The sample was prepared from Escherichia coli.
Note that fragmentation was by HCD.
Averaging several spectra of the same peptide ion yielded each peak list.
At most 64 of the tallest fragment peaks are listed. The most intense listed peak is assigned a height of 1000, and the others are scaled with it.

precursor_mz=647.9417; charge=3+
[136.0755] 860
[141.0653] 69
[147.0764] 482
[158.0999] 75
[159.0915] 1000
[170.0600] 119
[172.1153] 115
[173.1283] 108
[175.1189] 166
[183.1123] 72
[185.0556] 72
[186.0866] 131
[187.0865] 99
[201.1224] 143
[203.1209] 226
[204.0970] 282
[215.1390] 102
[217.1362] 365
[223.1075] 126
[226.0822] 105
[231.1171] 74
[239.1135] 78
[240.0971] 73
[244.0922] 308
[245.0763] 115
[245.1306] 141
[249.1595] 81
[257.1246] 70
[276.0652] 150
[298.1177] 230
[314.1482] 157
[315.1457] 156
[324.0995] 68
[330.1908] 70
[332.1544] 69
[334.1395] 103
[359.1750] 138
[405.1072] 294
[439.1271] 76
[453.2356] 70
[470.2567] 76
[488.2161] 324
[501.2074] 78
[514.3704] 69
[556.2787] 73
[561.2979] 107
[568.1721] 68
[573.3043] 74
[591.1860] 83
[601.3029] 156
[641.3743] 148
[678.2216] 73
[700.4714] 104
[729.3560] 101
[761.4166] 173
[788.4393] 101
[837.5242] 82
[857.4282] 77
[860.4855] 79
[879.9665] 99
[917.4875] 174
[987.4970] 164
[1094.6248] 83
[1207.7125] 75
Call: MLNELQQYC[Carbamidomethyl]DEWQGGA (99%)
Modified residues: carbamidomethylation on C9; Molecular formula: C82H120N22O29S2; Monoisotopic mass: 1940.8033 Da; Intensity explained: 61%; Residues whose order the peaks leave open: M1-L2, Y8-W12, G15-A16
Fragment ions: 147.0764: y2, 204.0970: y3, 332.1544: y4, 245.1306: b2, 359.1750: b3, 488.2161: b4, 601.3029: b5, 729.3560: b6, 857.4282: b7, 186.0866: y3-H2O, 314.1482: y4-H2O, 501.2074: y5-NH3, 217.1362: a2, 573.3043: a5, 226.0822: NE-H2O internal, 244.0922: NE internal, 245.0763: DE internal, 257.1246: QQ internal, 276.0652: C[Carbamidomethyl]D internal, 315.1457: WQ internal, 324.0995: YC[Carbamidomethyl] internal, 405.1072: C[Carbamidomethyl]DE internal, 439.1271: YC[Carbamidomethyl]D internal, 470.2567: LNEL internal, 568.1721: YC[Carbamidomethyl]DE internal, 591.1860: C[Carbamidomethyl]DEW internal, 136.0755: imm. Y, 159.0915: imm. W